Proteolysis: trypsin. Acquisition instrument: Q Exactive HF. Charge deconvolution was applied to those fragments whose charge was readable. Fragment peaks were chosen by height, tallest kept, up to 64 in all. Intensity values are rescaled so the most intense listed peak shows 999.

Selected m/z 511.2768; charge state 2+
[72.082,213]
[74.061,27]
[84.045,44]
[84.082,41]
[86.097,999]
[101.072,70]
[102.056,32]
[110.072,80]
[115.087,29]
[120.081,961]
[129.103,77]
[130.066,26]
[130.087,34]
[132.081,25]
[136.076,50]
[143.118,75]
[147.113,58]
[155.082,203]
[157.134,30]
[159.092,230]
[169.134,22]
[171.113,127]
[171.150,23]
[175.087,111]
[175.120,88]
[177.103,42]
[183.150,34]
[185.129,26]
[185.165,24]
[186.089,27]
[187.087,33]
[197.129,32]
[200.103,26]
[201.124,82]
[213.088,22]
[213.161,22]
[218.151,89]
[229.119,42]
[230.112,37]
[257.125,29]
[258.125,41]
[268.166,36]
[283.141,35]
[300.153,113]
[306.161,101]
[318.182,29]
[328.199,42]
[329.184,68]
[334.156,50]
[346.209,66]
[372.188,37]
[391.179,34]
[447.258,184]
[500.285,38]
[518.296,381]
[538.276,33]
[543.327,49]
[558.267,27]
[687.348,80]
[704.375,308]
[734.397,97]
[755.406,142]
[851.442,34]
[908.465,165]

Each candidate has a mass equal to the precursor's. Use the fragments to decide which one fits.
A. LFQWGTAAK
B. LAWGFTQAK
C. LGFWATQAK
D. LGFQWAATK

C, sequence LGFWATQAK. Tally of matched b and y ions: 4 for A, 6 for B, 10 for C and 6 for D.

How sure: secure
Peak assignments: 147.113 y1+; 218.151 y2+; 346.209 y3+; 447.258 y4+; 518.296 y5+; 704.375 y6+; 851.442 y7+; 908.465 y8+; 171.113 b2+; 318.182 b3+; 129.103 y1-H2O+; 130.087 y1-NH3+; 201.124 y2-NH3+; 328.199 y3-H2O+; 329.184 y3-NH3+; 500.285 y5-H2O+; 687.348 y6-NH3+; 143.118 a2+; 200.103 internal-QA; 230.112 internal-TQ; 258.125 internal-WA; 306.161 internal-FW-CO; 334.156 internal-FW; 372.188 internal-ATQA; 391.179 internal-GFW; 74.061 imm T; 84.045 imm Q-NH3; 84.082 imm K-NH3; 86.097 imm L/I; 101.072 imm Q; 120.081 imm F; 159.092 imm W